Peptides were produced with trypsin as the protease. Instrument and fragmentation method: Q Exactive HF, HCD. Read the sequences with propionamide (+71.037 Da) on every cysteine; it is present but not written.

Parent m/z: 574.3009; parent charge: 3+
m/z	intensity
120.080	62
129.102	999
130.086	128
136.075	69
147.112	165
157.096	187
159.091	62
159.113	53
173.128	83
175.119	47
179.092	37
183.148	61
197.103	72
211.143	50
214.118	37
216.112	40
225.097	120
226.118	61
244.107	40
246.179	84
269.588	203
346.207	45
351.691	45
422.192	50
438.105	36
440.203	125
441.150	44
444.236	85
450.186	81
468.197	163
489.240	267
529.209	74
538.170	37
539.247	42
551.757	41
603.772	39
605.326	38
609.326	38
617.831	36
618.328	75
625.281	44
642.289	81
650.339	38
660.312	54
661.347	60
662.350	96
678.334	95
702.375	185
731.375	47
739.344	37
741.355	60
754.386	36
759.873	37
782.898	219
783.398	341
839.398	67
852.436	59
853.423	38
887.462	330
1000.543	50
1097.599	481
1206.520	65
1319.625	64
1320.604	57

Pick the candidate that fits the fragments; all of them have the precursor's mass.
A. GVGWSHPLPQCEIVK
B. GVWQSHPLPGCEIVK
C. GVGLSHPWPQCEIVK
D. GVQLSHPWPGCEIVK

GVGWSHPLPQCEIVK, candidate A. Matching b and y ions: 13 for A, 5 for B, 9 for C and 5 for D.

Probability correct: 99%
Fragment assignments: a2+ (129.102), y1-NH3+ (130.086), y1+ (147.112), b2+ (157.096), imm(W) (159.091), internal-PL-CO (183.148), internal-SH-CO (197.103), internal-PL (211.143), b3+ (214.118), internal-GW-CO (216.112), internal-SH (225.097), internal-PQ (226.118), internal-GW (244.107), y2+ (246.179), y7++ (444.236), internal-GWSH (468.197), internal-PQCE (529.209), y10++ (617.831), internal-PQCEI (642.289), y11++ (661.347), y5+ (662.350), internal-PLPQCE (739.344), internal-PQCEIV (741.355), y12++ (754.386), y13++ (782.898), y13++ M+1 (783.398), y7+ (887.462), y8+ (1000.543), y9+ (1097.599)